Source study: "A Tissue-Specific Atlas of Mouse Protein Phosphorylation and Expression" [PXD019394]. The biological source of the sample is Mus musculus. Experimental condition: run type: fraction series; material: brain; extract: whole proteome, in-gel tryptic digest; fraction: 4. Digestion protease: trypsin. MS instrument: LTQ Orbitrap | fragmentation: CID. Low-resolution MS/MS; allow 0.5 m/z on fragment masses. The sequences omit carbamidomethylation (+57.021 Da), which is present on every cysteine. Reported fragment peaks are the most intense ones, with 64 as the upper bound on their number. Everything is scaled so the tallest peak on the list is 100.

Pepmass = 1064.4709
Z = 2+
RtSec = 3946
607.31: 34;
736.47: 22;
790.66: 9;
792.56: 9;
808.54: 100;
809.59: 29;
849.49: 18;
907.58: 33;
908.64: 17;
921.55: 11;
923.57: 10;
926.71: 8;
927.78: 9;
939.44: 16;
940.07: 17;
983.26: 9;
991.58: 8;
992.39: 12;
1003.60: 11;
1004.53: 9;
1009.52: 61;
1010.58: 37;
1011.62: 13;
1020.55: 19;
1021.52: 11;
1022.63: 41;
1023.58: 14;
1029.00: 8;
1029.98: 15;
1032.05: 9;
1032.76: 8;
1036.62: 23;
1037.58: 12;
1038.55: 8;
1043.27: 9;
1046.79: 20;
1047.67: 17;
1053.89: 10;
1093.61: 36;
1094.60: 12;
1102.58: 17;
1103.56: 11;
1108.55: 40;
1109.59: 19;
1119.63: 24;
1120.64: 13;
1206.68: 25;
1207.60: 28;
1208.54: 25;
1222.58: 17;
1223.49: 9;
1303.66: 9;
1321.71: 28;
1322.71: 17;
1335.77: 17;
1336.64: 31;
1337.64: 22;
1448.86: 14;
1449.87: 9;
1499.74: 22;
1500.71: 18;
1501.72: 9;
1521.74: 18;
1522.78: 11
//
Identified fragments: y5 607.31, y6 736.47, b7 792.56, y7 849.49, b8 921.55, y8-H2O 991.58, b9-NH3 1003.60, b9-NH3 isotope 1004.53, y8 1009.52, y8 isotope 1010.58, b9 1020.55, b9 isotope 1021.52, b10-NH3 1102.58, b10-NH3 isotope 1103.56, y9 1108.55, y9 isotope 1109.59, b10 1119.63, b10 isotope 1120.64, y10 1207.60, y10 isotope 1208.54, y11 1336.64, y11 isotope 1337.64, y12 1499.74, y12 isotope 1500.71, b13 1521.74, b13 isotope 1522.78
Putative peptide: NNADTLYEVVCLESESER
Confidence: fairly confident, 90%
Modified residues: only the fixed ones; Monoisotopic mass: 2126.9426 Da; Mass error: -7.2 ppm; Backbone bonds with an ion: 8 of 17; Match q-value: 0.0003; Measured neutral mass: 2126.927 Da; Residues the ladder does not order: N1-L6, S14-R18